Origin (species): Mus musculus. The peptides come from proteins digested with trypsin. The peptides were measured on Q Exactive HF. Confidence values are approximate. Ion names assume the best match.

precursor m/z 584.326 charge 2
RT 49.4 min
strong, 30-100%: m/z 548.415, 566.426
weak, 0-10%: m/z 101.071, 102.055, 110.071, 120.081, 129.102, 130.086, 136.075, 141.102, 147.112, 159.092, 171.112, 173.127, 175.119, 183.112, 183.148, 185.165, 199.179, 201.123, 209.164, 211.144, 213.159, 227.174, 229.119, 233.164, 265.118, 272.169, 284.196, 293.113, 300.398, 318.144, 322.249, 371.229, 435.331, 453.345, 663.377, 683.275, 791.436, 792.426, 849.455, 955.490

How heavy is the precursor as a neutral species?
M = (m/z − 1.00728) × 2 = 1166.637 Da.

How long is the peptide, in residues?
9 residues.

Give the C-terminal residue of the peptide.
Arginine, R.

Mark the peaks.
Imm-E: 102.055
Imm-F: 120.081
Imm-Y: 136.075
y1: 175.119
a2: 185.165
b2: 213.159
y5: 663.377
y6: 792.426
y7: 955.490

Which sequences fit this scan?
1) VLYEFVLER | 99%